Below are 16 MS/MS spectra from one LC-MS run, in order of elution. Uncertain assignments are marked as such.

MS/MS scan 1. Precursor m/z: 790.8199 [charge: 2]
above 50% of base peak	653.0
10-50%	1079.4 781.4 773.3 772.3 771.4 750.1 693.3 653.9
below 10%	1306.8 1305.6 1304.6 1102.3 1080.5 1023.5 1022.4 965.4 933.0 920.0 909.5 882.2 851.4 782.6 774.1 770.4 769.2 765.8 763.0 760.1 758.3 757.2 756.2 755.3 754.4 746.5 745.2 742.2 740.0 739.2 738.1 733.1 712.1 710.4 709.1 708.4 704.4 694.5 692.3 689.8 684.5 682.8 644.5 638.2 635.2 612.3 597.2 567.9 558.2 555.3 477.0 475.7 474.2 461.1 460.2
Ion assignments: -
Likeliest peptide: no peptide assigned
Measured neutral mass: 1579.625 Da

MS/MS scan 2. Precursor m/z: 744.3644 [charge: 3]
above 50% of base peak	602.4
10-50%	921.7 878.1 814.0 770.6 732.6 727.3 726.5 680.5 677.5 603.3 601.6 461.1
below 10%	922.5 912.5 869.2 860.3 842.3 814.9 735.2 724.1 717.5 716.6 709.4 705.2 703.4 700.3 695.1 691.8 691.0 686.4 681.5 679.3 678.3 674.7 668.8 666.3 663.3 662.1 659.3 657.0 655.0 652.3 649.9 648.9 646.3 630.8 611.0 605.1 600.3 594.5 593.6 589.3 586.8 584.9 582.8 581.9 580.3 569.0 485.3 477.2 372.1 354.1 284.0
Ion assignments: 477.2 b5, 648.9 y15^2, 677.5 y16^2, 770.6 y18^2, 814.0 y19^2, 878.1 y20^2, 912.5 y9, 921.7 y21^2
Likeliest peptide: SSSQSQSSVGGAGAAGSRPATAGPR [high]
PTMs: none
Mass error: +1.2 ppm
Matched intensity: 26%
Cleavages seen: 7 of 24
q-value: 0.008
Measured neutral mass: 2230.071 Da

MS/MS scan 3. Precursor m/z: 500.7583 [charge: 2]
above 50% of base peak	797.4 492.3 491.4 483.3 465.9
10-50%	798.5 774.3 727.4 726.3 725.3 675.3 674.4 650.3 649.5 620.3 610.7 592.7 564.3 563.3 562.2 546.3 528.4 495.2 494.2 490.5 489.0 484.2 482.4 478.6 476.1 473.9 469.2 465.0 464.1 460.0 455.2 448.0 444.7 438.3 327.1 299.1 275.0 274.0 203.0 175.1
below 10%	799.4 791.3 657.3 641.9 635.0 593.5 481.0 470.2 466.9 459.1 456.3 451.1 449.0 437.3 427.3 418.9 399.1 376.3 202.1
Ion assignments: 275.0 y2, 299.1 a2, 327.1 b2, 376.3 y3, 427.3 a3, 437.3 b3-H2O, 455.2 b3, 491.4 precursor-H2O^2, 494.2 b4-H2O, 495.2 b4-NH3, 546.3 y5, 657.3 y6-NH3, 674.4 y6, 675.3 y6+i
Likeliest peptide: YYQGLTQK [high]
PTMs: none
Mass error: -0.5 ppm
Matched intensity: 23%
Cleavages seen: 4 of 7
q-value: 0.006
Measured neutral mass: 999.502 Da

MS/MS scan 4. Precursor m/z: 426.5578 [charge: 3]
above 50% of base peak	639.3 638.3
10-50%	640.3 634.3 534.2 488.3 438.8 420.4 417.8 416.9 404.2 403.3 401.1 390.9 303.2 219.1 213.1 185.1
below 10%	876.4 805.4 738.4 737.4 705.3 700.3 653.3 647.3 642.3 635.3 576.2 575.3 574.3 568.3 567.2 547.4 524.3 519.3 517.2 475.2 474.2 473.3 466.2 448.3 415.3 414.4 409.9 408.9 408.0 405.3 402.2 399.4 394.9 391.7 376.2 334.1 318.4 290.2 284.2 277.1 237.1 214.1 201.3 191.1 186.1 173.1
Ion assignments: 303.2 y3, 403.3 b7^2, 438.8 b8^2, 473.3 y5, 474.2 y5+i, 488.3 b9^2, 567.2 b5-H2O, 642.3 b6, 805.4 b7, 876.4 b8
Likeliest peptide: RLEDAGYAVGAR [moderate]
Measured neutral mass: 1276.652 Da

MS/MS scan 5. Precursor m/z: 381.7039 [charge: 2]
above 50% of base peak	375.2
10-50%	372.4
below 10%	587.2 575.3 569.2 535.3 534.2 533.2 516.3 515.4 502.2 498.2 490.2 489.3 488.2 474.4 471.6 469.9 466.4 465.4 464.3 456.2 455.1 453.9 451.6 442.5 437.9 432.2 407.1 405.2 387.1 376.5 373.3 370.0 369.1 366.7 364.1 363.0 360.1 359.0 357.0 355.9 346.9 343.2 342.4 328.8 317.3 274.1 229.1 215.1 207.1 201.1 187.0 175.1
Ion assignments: -
Likeliest peptide: unassigned
Measured neutral mass: 761.393 Da

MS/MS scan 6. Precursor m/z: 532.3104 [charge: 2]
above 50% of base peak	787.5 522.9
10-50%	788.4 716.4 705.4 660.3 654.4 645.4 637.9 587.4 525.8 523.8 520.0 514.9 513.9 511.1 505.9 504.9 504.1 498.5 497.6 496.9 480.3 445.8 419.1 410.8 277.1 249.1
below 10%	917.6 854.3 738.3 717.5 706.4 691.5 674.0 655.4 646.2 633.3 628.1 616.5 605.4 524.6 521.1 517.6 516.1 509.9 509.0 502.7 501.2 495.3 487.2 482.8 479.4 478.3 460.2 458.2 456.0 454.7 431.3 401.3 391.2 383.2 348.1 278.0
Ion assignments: 249.1 a2, 277.1 b2, 348.1 b3, 391.2 a4, 419.1 b4, 431.3 y4, 522.9 precursor-H2O^2, 605.4 a6, 633.3 b6, 645.4 y6, 646.2 y6+i, 716.4 y7, 717.5 y7+i, 787.5 y8, 788.4 y8+i, 917.6 b9
Likeliest peptide: IYAAITNAVK [moderate]
Measured neutral mass: 1062.606 Da

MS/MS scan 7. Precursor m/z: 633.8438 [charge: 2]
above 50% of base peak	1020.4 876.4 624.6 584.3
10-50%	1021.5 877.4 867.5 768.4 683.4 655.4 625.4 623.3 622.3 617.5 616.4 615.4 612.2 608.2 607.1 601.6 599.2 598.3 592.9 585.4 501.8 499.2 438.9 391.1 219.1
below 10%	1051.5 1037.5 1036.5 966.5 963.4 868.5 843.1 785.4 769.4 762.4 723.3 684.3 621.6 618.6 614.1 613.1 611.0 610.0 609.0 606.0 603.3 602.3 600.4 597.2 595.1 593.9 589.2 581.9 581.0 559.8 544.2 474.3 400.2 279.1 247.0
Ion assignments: -
Likeliest peptide: not identified
Measured neutral mass: 1265.673 Da

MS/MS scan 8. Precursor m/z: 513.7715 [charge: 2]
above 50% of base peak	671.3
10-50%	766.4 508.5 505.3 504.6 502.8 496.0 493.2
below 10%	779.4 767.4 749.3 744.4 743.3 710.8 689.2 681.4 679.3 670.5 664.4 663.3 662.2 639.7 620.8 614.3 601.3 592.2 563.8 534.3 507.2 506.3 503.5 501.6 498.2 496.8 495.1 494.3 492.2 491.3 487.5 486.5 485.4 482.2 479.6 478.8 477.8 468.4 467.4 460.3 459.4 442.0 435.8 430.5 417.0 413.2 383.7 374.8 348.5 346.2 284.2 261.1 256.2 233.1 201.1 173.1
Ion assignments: 233.1 a2, 261.1 b2, 346.2 y3, 493.2 y4, 494.3 y4+i, 504.6 precursor-H2O^2, 534.3 b5, 679.3 y6, 681.4 b6, 749.3 y7-NH3, 766.4 y7, 767.4 y7+i
Likeliest peptide: LFSSVFGNR [high]
PTMs: none
Mass error: -1.0 ppm
Matched intensity: 29%
Cleavages seen: 4 of 8
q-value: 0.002
Measured neutral mass: 1025.528 Da

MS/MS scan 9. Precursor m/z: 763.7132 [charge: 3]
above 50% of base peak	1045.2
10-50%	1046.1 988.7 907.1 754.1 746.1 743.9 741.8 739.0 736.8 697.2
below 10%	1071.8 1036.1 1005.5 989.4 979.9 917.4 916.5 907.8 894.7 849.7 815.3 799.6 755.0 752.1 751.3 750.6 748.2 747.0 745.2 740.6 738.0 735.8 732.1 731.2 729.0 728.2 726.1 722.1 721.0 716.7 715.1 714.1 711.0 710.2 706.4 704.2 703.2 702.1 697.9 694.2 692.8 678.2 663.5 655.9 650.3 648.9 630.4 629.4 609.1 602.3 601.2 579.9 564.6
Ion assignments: 741.8 y14^2, 907.1 y17^2, 988.7 y18^2, 1045.2 y19^2
Likeliest peptide: TVLYDTDAGLLHSMPC(cam)LGTPK [low]
Measured neutral mass: 2288.118 Da

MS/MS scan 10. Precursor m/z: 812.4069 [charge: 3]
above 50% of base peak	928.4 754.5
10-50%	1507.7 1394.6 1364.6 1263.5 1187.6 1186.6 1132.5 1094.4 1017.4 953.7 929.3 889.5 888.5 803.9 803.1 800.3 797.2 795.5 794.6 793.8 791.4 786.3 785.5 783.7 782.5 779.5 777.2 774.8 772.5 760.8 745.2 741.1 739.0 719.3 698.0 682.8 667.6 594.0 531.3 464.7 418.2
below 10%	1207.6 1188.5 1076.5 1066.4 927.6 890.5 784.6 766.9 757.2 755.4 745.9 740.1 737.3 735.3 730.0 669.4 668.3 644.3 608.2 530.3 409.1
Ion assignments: 464.7 y8^2, 530.3 b5, 669.4 b13^2, 698.0 b14^2, 754.5 b15^2, 772.5 y14^2, 803.1 b16^2, 928.4 y8, 929.3 y8+i, 953.7 y18^2, 1394.6 b14, 1507.7 b15
Likeliest peptide: TVLESPPPAQLFGGIPDPDEEAR [low]
Measured neutral mass: 2434.199 Da

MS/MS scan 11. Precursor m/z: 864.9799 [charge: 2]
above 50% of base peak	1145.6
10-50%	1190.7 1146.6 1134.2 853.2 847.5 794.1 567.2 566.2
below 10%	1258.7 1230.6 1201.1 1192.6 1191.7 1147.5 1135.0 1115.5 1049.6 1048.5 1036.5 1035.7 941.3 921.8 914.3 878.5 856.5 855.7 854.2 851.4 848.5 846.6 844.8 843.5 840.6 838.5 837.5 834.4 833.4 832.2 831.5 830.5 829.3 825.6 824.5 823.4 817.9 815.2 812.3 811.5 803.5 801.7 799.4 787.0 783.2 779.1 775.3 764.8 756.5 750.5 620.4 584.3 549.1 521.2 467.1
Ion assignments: 521.2 y4, 566.2 b6-H2O, 584.3 b6, 620.4 y5, 833.4 b9-H2O, 851.4 b9, 855.7 precursor-H2O^2, 878.5 y7, 1048.5 y9, 1145.6 y10, 1146.6 y10+i, 1190.7 b12-H2O, 1258.7 y11
Likeliest peptide: VGVNTIPGIEEVNIFK [very high]
PTMs: none
Mass error: -0.3 ppm
Matched intensity: 45%
Cleavages seen: 6 of 15
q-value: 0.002
Measured neutral mass: 1727.945 Da

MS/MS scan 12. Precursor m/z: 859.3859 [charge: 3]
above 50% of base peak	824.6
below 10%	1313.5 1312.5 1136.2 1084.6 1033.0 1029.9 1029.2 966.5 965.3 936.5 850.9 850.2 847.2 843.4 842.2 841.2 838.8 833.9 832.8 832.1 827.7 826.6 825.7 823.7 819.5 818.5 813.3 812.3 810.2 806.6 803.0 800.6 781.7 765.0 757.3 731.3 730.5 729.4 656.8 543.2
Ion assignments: -
Likeliest peptide: no reliable match
Measured neutral mass: 2575.136 Da

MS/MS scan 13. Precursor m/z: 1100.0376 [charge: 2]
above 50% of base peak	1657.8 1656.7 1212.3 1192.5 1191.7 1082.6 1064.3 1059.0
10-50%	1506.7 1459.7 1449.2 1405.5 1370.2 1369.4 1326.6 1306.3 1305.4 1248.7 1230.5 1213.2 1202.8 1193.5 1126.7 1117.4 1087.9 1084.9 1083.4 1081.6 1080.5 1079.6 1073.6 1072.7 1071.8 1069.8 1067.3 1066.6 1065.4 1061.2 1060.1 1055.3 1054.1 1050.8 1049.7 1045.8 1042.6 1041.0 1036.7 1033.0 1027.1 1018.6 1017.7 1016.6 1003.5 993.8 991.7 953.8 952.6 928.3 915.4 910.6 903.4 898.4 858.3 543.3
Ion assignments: 543.3 b5, 903.4 y7, 952.6 b9-NH3, 1049.7 y18^2, 1082.6 b10, 1117.4 y9, 1230.5 y10, 1326.6 y11-NH3, 1459.7 b13, 1656.7 y14, 1657.8 y14+i
Likeliest peptide: TAQLEPTDLIDVYYESVDK [moderate]
Measured neutral mass: 2198.061 Da

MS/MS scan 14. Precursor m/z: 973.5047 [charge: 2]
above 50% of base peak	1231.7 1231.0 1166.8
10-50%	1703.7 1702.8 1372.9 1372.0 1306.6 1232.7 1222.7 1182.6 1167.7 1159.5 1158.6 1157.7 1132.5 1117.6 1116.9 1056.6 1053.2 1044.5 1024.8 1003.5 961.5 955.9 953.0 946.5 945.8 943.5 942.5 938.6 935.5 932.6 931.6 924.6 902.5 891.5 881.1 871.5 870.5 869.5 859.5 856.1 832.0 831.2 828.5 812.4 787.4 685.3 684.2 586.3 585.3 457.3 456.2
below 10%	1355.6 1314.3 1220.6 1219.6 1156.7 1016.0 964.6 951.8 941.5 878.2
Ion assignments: 787.4 y7, 859.5 y16^2, 902.5 y8, 943.5 b9, 964.6 precursor-H2O^2, 1003.5 y9, 1044.5 b10, 1132.5 y10, 1159.5 b11, 1219.6 y11, 1220.6 y11+i, 1306.6 y12, 1355.6 b13, 1702.8 b16, 1703.7 b16+i
Likeliest peptide: DLIAQVSSETDPVSFLPK [high]
PTMs: none
Mass error: -4.9 ppm
Matched intensity: 14%
Cleavages seen: 9 of 17
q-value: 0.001
Measured neutral mass: 1944.995 Da

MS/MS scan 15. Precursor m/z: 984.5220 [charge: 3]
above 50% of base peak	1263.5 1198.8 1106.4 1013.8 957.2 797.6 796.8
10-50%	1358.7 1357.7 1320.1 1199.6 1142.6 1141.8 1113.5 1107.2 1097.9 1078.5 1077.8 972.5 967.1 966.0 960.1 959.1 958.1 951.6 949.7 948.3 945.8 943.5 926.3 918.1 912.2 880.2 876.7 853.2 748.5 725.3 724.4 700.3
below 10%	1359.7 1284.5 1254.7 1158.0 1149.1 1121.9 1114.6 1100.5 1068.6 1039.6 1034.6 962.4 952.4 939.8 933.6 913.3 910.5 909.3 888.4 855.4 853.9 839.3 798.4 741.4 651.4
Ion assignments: 700.3 y6-H2O, 724.4 b7-NH3, 741.4 b7, 888.4 y8, 918.1 y26^3, 926.3 b9, 957.2 y18^2, 1013.8 y19^2, 1039.6 b10, 1077.8 y20^2, 1106.4 y21^2, 1141.8 y22^2, 1198.8 y23^2, 1263.5 y24^2, 1320.1 y25^2
Likeliest peptide: AEILENAGQLPLAYVTAATHGLTEIAER [high]
PTMs: none
Mass error: +1.4 ppm
Matched intensity: 41%
Cleavages seen: 10 of 27
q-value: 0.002
Measured neutral mass: 2950.544 Da

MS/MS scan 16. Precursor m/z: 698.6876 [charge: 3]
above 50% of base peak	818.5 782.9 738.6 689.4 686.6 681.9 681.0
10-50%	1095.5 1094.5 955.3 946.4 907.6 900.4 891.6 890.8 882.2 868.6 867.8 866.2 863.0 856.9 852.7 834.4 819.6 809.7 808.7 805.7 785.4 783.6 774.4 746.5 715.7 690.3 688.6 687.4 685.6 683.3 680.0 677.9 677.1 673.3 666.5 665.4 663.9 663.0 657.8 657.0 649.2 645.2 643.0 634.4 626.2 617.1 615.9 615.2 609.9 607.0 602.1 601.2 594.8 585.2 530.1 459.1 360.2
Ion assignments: 360.2 y3, 459.1 y4, 530.1 y5, 601.2 y6, 602.1 y6+i, 738.6 b14-H2O^2, 782.9 b15^2, 818.5 b16^2, 867.8 b17^2, 890.8 y17^2, 955.3 y18^2
Likeliest peptide: ALEGEFVDAFAETLAAVGQR [high]
PTMs: none
Mass error: -0.9 ppm
Matched intensity: 27%
Cleavages seen: 6 of 19
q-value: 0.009
Measured neutral mass: 2093.041 Da

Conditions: Protease: trypsin. Peptides were fragmented with CID. Expect fragment mass errors of up to 0.5 m/z.